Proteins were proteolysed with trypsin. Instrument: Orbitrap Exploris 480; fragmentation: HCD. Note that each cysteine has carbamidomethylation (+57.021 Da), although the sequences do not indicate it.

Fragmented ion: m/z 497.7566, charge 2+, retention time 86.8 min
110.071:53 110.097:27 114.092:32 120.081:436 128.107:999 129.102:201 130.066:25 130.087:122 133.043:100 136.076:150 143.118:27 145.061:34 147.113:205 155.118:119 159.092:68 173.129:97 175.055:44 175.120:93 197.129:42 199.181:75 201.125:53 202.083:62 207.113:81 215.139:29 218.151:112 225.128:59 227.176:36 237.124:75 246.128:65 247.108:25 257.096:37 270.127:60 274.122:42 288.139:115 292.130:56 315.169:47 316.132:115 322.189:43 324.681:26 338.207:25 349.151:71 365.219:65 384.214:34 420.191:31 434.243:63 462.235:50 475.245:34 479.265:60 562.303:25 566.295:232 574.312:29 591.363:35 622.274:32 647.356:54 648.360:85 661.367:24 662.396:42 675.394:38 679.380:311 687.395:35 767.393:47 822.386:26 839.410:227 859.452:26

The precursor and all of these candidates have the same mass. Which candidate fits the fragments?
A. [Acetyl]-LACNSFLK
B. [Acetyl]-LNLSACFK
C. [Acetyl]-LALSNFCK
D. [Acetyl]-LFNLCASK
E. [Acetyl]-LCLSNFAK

Option E, [Acetyl]-LCLSNFAK. The counts of b and y ions that match are 2 for A, 2 for B, 2 for C, 2 for D and 8 for E.

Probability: 90%
Peak annotations: y1 (147.11), y2 (218.15), y3 (365.22), y4 (479.27), y5 (566.30), y6 (679.38), y7 (839.41), b2 (316.13), y1-H2O (129.10), y1-NH3 (130.09), y2-NH3 (201.13), y4-NH3 (462.24), y6-H2O (661.37), y7-NH3 (822.39), a1 (128.11), a2 (288.14), internal SN (202.08), internal CL-CO (246.13), internal CL (274.12), internal LSN (315.17), internal SNF (349.15), internal SNFA (420.19), imm F (120.08), imm C(cam) (133.04)